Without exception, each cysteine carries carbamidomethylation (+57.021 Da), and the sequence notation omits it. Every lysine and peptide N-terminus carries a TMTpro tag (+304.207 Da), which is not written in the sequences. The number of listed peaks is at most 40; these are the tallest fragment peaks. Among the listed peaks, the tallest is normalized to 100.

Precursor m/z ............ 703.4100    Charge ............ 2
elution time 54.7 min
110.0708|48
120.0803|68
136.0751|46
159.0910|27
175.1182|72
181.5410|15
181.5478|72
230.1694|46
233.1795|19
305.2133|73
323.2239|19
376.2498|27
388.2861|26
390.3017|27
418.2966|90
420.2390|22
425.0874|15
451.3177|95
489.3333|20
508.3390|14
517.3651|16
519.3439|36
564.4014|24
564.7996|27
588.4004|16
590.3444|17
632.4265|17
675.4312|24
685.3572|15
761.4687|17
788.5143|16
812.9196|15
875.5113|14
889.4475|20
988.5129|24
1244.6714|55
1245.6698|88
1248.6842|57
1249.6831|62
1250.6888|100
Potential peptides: {"LVASLWGAER": "confident, 99%"}
Modified residues: only the fixed ones; Chemical formula: C58[13C]7H105N15[15N]2O17; Matched intensity: 27%; Bond coverage: 6 of 9; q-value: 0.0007; From protein: Wings apart-like protein homolog (Wapl, Q65Z40); Protein positions: 854-863; Protein's organism: Mus musculus; Neutral mass: 1404.805 Da
Assignments: y1 at 175.1182, y8 at 889.4475, y9 at 988.5129, b1 at 418.2966, b2 at 517.3651, b3 at 588.4004, b4 at 675.4312, b5 at 788.5143, a1 at 390.3017, immonium W at 159.0910, intact tag at 305.2133

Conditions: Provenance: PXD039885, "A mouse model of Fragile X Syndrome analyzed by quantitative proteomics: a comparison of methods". Species of origin: Mus musculus. Cryopulverized cerebellum lysed by sonication, DTT/CAA, SP3 cleanup and on-bead Trypsin/LysC digestion; TMTpro labeling and high pH reverse phase fractionation; EASY-nLC 1200, 50 cm EASY-Spray column, Orbitrap Eclipse with MS2, SPS-MS3 or RTS-MS3 acquisition. Sample conditions: material: cerebellum; tmt mix: wild type and Fmr1 knockout. Digestion was done with trypsin. Fragmentation: HCD; instrument: Orbitrap Eclipse.